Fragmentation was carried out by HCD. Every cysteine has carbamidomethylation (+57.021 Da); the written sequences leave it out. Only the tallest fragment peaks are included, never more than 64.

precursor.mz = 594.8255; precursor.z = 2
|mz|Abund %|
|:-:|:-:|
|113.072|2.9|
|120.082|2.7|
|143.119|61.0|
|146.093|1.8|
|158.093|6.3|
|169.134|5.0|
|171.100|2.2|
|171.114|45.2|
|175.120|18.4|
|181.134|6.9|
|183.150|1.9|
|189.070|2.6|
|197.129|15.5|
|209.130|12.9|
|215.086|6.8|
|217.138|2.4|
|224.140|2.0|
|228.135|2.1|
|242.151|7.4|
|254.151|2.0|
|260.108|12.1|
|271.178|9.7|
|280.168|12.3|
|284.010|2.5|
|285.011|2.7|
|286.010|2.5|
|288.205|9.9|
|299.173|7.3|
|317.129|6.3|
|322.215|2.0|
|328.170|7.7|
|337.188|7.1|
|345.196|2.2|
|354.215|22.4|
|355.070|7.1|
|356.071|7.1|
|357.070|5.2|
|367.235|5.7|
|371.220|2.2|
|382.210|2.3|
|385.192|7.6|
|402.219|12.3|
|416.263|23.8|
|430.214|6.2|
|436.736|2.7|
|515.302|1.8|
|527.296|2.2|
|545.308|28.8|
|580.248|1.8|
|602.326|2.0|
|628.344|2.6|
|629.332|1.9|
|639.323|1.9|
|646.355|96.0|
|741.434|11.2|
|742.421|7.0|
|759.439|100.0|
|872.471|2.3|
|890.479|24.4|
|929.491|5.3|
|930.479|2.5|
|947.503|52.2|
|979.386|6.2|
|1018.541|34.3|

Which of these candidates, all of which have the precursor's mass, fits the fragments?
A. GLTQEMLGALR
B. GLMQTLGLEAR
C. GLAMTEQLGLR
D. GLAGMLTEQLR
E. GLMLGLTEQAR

D, GLAGMLTEQLR. The matched b and y ions number 5 for A, 6 for B, 6 for C, 13 for D and 3 for E.

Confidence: secure
Ion assignments: 759.44: y6 | 646.36: y5 | 143.12: a2 | 947.50: y8 | 171.11: b2 | 1018.54: y9 | 545.31: y4 | 890.48: y7 | 416.26: y3 | 175.12: y1 | 402.22: a5 | 260.11: int AGM | 741.43: y6-H2O | 288.21: y2 | 271.18: y2-NH3 | 242.15: b3 | 299.17: b4 | 158.09: y1-NH3 | 430.21: b5 | 929.49: y8-H2O | 436.74: y7-H2O^2 | 628.34: y5-H2O | 189.07: int GM | 930.48: y8-NH3 | 872.47: y7-H2O | 527.30: y4-H2O | 371.22: y6-H2O^2 | 224.14: b3-H2O | 629.33: y5-NH3